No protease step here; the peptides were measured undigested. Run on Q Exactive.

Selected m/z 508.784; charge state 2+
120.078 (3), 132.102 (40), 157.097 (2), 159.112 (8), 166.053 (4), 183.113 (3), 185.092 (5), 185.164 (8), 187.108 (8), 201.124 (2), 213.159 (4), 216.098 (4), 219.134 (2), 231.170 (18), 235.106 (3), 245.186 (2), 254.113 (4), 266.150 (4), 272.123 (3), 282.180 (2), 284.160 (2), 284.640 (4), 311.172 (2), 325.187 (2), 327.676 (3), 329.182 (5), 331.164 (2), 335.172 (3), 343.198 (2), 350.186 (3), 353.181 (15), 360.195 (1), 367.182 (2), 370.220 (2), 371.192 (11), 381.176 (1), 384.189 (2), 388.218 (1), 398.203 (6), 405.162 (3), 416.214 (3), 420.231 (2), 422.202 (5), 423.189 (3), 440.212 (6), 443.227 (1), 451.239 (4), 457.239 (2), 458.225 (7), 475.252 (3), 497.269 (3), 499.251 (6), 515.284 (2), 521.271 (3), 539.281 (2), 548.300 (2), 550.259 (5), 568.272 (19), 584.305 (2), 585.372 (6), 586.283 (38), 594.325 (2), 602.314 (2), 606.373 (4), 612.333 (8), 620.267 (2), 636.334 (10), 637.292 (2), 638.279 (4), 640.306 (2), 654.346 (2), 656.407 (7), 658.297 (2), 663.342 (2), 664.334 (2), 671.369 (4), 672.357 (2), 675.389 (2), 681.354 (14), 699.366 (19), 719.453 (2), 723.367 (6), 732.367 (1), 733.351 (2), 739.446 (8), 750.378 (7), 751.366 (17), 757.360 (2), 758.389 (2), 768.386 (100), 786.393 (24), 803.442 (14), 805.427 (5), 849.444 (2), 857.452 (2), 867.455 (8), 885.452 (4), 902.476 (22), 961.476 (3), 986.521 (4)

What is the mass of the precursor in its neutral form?
It is 1015.553 Da, since (m/z − 1.00728) × 2 gives that value.

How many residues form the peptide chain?
Residues: 10.

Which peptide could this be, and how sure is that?
SPSVSQLSVL
Confidence in the match: 99%

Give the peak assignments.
{"y1": 132.102, "y2": 231.170, "b2": 185.092, "b3": 272.123, "b4": 371.192, "b5": 458.225, "b6": 586.283, "b7": 699.366, "b8": 786.393, "y2-H2O": 213.159, "b3-H2O": 254.113, "b4-H2O": 353.181, "b5-H2O": 440.212, "b6-H2O": 568.272, "b7-H2O": 681.354, "b8-H2O": 768.386, "b9-H2O": 867.455, "a2": 157.097, "a4": 343.198, "a7": 671.369, "int(SV-CO)": 159.112, "int(LS-H2O)": 183.113, "int(SV)": 187.108, "int(LS)": 201.124, "int(SQ)": 216.098, "int(PSV-H2O)": 266.150, "int(PSV)": 284.160, "int(SQL-H2O)": 311.172, "int(SQL)": 329.182, "int(SQLS)": 416.214, "int(PSVSQ)": 499.251, "int(PSVSQL)": 612.333}

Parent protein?
Melanoma antigen preferentially expressed in tumors (PRAME, P78395), residues 345 to 354.